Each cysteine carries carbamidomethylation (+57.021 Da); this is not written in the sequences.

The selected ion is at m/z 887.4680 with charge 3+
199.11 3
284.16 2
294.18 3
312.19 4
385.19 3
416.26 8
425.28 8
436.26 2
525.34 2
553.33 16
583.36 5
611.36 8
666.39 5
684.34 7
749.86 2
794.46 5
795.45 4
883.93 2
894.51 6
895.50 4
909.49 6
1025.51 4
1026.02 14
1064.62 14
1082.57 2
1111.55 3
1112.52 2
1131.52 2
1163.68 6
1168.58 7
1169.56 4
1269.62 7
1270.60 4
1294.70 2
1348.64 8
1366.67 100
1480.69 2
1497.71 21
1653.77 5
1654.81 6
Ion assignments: 1366.67 -> y13, 1497.71 -> y14, 553.33 -> y5, 1064.62 -> b10, 416.26 -> y4, 1348.64 -> y13-H2O, 425.28 -> internal PTLL, 611.36 -> b5, 1269.62 -> y12, 1168.58 -> y11, 1163.68 -> b11, 909.49 -> y8, 894.51 -> b8, 666.39 -> y6, 794.46 -> y7, 1653.77 -> y16, 312.19 -> internal PTL, 1025.51 -> y20^2+, 795.45 -> b7, 385.19 -> b3, 294.18 -> internal PTL-H2O, 199.11 -> internal PT, 1111.55 -> y10, 1480.69 -> y14-NH3
Best candidate: WPTLLPSVLGVMPTGSDDQLHGALR
Confidence: confident
Modifications: none
Molecular formula: C119H190N32O35S
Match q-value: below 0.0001
Source protein: Importin N-terminal domain-containing protein (SMACR_04697, A0A8S8ZN91)
Protein's organism: Sordaria macrospora
Neutral mass: 2659.382 Da
Residues the ladder does not order: W1-T3, P6-S7, S16-D17, G22-R25

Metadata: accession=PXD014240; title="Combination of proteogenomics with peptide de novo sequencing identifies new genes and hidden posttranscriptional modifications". organism=Sordaria macrospora. Conditions of this sample: strain: R19027 (wild type); genotype: wild type; genome: PRJNA391581; material: mycelium; time: 7 days; medium: BMM liquid medium; method: trypsin digestion, pH 8. Protease: trypsin.